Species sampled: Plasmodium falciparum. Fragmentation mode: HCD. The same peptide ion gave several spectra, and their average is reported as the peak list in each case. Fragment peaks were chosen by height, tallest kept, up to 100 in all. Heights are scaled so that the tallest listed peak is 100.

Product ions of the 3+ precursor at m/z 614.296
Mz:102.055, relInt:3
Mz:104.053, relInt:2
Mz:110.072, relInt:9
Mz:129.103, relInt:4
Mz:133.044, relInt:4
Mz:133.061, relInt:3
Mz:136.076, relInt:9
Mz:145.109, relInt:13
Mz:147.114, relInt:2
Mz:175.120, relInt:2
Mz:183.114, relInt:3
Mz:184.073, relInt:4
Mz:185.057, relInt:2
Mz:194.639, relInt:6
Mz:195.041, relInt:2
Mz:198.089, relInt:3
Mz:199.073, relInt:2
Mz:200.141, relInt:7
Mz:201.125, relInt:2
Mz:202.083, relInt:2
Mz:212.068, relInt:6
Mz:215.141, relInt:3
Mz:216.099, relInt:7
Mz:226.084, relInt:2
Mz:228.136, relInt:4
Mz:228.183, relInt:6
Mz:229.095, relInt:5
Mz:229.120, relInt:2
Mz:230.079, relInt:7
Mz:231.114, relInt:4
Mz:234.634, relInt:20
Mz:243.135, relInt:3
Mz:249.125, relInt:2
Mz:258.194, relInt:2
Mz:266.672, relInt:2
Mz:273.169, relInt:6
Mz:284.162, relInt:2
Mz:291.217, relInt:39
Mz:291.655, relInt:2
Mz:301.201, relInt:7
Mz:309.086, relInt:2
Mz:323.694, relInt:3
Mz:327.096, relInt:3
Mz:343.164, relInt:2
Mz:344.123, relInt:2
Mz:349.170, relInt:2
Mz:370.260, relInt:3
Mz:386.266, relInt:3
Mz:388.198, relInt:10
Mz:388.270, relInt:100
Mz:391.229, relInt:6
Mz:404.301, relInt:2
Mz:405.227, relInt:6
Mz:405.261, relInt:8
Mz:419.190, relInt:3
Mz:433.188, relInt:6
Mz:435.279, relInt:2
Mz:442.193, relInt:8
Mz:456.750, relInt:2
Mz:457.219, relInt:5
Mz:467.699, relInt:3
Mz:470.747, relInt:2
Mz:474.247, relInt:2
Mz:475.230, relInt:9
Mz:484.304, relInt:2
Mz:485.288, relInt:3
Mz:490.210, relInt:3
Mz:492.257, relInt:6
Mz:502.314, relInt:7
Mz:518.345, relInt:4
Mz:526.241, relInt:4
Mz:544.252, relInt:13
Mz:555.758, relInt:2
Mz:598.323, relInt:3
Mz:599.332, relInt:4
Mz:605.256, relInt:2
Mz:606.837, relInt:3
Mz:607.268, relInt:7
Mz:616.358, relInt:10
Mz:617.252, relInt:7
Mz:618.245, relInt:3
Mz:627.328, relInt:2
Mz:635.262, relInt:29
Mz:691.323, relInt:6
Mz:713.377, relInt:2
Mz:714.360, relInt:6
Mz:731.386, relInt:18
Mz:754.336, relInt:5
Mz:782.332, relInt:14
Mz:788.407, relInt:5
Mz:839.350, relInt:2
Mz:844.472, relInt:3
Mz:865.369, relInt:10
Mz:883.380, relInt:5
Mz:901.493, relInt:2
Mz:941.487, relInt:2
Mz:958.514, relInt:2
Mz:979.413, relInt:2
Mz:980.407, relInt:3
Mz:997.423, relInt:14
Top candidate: (itraq4)-QDSC(cam)FTNIDNNPK(itraq4)
How sure: 99%
Modified residues: an iTRAQ 4-plex tag on the N-terminus, carbamidomethylation on C4 and an iTRAQ 4-plex tag on K13 | Calculated mass: 1839.8665 Da
Assignments:
imm. C(cam)	133.044
cleaved tag	145.109
y2++	194.639
internal TN-H2O	198.089
internal NI-CO	200.141
internal ID-CO	201.125
internal DN-CO	202.083
internal TN	216.099
internal NI	228.136
internal NN	229.095
internal ID	229.120
internal DN	230.079
internal FT-H2O	231.114
internal FT	249.125
b1	273.169
y1	291.217
internal NID	343.164
internal DNN	344.123
y2-H2O	370.260
b2	388.198
y2	388.270
b3-H2O	457.219
b3	475.230
y3-H2O	484.304
y3-NH3	485.288
y3	502.314
y4-NH3	599.332
a4	607.268
y4	616.358
b4-H2O	617.252
b4-H2O isotope	618.245
b4	635.262
y5-H2O	713.377
y5-NH3	714.360
y5	731.386
a5	754.336
b5	782.332
y6	844.472
b6-H2O	865.369
b6	883.380
y7-NH3	941.487
y7	958.514
b7-H2O	979.413
b7-H2O isotope	980.407
b7	997.423